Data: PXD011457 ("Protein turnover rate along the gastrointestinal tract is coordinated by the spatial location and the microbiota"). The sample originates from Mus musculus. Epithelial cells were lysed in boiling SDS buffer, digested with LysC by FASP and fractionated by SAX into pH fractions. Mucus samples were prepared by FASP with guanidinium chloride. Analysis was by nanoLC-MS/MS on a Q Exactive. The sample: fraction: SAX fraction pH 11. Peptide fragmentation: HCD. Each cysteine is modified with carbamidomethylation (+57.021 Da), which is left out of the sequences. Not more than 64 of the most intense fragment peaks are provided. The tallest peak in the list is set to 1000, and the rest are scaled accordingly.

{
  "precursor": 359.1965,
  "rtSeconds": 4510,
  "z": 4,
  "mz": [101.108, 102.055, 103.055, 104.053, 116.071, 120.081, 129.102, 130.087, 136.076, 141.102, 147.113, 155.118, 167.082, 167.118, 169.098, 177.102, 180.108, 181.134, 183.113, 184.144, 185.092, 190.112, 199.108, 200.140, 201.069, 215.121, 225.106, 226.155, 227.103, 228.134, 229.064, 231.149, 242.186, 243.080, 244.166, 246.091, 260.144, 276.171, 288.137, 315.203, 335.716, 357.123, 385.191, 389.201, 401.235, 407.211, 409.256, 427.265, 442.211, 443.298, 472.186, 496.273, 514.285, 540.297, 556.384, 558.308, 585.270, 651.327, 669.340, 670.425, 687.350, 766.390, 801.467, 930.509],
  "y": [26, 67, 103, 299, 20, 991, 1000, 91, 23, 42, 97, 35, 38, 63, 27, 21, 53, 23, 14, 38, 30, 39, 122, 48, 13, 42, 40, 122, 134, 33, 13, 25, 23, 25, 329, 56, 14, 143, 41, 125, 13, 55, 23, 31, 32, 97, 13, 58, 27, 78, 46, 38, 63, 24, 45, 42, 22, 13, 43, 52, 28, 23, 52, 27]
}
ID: FKMPEMNIKAPK
Reliability: very high
Calculated mass: 1432.7571 Da
Error: -0.1 ppm
Matched intensity: 81%
Source protein: AHNAK nucleoprotein (Ahnak, E9Q616)
Measured neutral mass: 1432.757 Da
Peak identities:
m/z 101.108: imm. K
m/z 102.055: imm. E
m/z 104.053: imm. M
m/z 120.081: imm. F
m/z 129.102: y1-H2O
m/z 130.087: y1-NH3
m/z 141.102: internal AP-CO
m/z 147.113: y1
m/z 169.098: internal AP
m/z 199.108: internal PE-CO
m/z 200.140: internal KA
m/z 226.155: y2-H2O
m/z 227.103: internal PE
m/z 228.134: internal NI
m/z 242.186: internal IK
m/z 244.166: y2
m/z 246.091: internal MN
m/z 260.144: internal KM
m/z 276.171: b2
m/z 315.203: y3
m/z 335.716: y6²⁺
m/z 389.201: b3-H2O
m/z 401.235: y7²⁺
m/z 407.211: b3
m/z 427.265: internal NIKA
m/z 443.298: y4
m/z 472.186: internal PEMN
m/z 514.285: y9²⁺
m/z 556.384: y5
m/z 585.270: internal PEMNI
m/z 670.425: y6
m/z 801.467: y7
m/z 930.509: y8